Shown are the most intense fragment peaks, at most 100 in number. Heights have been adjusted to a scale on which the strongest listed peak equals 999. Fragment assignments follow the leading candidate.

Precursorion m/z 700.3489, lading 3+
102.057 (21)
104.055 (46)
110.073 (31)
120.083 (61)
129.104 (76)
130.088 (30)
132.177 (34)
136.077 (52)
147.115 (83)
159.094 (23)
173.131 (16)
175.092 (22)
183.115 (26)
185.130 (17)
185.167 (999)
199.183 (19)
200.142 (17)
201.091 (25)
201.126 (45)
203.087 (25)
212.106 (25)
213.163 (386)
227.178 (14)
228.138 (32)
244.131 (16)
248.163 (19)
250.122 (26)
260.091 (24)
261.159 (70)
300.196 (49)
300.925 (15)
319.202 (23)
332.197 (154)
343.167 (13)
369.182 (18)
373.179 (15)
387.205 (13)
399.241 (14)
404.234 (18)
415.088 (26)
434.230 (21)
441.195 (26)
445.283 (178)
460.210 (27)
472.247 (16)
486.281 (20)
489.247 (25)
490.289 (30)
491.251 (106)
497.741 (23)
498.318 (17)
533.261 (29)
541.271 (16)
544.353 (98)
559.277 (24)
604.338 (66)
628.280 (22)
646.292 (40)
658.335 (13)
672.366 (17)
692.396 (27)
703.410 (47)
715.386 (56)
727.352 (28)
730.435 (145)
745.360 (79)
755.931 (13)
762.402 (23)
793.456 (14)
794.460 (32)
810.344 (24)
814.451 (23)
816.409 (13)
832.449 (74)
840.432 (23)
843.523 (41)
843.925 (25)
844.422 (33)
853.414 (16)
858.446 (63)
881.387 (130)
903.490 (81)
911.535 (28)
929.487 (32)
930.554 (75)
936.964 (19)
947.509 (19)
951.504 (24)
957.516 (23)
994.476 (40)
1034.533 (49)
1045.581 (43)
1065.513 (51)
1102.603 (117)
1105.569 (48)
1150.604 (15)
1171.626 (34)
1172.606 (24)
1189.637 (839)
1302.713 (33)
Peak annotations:
* 147.115 = y1 +K
* 248.163 = y2 +T
* 319.202 = y3 +A
* 434.230 = y4 +D
* 491.251 = y5 +G
* 604.338 = y6 +L
* 703.410 = y7 +V
* 832.449 = y8 +E
* 903.490 = y9 +A
* 1034.533 = y10 +M
* 1105.569 = y11 +A
* 810.344 = b8
* 881.387 = b9 +A
* 441.195 = b9++
* 994.476 = b10 +I
* 497.741 = b10++
* 1065.513 = b11 +A
* 533.261 = b11++
* 129.104 = y1-H2O
* 130.088 = y1-NH3
* 814.451 = y8-H2O
* 843.925 = y17-H2O++
* 102.057 = imm(E)
* 104.055 = imm(M)
* 110.073 = imm(H)
* 844.422 = y17-H2O++ iso1
Possible peptides: {"GHLSNEDGAIAMAEVLGDATK": 0.99}
Modifications: none | Chemical formula: C87H143N25O33S | Error: +11.8 ppm | Intensity explained: 20% | Backbone bonds with an ion: 13 of 20 | From protein: MBL fold metallo-hydrolase (RAK27_14340, A0AAW9K7U0) | Protein positions: 198-218 | Species: Carnobacterium maltaromaticum | Observed mass: 2098.025 Da | Order taken from the database: G1-G8

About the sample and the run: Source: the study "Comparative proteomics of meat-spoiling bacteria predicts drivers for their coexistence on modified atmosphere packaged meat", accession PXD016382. Sample details: material: bacterial cells; medium: meat simulation medium; time: exponential growth phase. The peptides result from digestion with trypsin. Instrument used: Q Exactive HF-X. Fragmentation used: HCD.